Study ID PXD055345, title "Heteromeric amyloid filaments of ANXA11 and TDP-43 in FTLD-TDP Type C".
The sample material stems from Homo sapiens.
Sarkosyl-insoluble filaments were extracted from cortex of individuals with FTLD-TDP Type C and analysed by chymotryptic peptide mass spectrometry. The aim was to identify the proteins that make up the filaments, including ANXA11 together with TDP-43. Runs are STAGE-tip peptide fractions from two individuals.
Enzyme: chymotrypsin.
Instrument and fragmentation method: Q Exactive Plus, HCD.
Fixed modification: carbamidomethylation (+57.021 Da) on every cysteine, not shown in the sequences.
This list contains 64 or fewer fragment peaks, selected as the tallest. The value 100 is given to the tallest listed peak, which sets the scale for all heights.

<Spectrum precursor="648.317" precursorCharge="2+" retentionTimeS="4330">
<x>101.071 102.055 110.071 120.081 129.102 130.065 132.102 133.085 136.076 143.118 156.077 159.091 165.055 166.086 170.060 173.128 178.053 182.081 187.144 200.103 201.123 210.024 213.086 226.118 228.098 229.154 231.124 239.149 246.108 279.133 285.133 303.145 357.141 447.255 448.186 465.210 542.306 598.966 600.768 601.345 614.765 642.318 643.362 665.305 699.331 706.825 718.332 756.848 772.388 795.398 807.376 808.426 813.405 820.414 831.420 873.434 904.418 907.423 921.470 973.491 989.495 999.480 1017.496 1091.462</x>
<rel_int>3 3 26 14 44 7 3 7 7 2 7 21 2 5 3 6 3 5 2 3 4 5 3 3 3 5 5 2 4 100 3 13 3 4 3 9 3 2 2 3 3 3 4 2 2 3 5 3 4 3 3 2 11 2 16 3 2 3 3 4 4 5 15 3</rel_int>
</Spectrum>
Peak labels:
182.081 y1
279.133 y2
465.210 y3
921.470 y7
246.108 b3
718.332 b7
831.420 b8
1017.496 b9
228.098 b3-H2O
357.141 b4-H2O
813.405 b8-H2O
999.480 b9-H2O
989.495 a9
542.306 NKIW internal
102.055 imm E
136.076 imm Y
159.091 imm W
Candidate sequences:
- SGTETNKIWPY (0.99)
Modified residues: none
Formula: C59H86N14O19
Theoretical neutral mass: 1294.6194 Da
Intensity explained: 47%
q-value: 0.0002
Measured neutral mass: 1294.619 Da
Residues the ladder does not order: S1-T3, T5-K7